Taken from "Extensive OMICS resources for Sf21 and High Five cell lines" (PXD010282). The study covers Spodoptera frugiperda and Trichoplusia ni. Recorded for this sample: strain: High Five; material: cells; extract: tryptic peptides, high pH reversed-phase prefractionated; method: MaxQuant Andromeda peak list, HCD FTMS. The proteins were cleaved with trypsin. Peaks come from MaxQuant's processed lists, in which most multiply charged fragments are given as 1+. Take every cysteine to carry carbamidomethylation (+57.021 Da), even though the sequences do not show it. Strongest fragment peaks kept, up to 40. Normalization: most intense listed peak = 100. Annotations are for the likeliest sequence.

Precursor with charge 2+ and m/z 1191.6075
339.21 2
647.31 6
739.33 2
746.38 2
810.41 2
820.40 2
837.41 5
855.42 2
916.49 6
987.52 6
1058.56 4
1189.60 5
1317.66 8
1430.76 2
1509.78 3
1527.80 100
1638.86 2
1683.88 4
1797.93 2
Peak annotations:
- y6, 647.31
- y7 +V, 746.38
- y9 +GL, 916.49
- y10 +A, 987.52
- y11 +A, 1058.56
- y12 +M, 1189.60
- y13 +Q, 1317.66
- y14 +I, 1430.76
- y15 +P, 1527.80
- y17 +GV, 1683.88
- y18 +N, 1797.93
- b9, 855.42
- y15-H2O, 1509.78
- b8-NH3, 739.33
- b9-H2O, 837.41
Best match: GLGLDENGVPIQMAAGLVGQESAR, 90%
Molecular formula: C100H168N30O35S | Calculated mass: 2381.2009 Da | Precursor mass error: -0.2 ppm | Matched intensity: 96% | Bond coverage: 11 of 23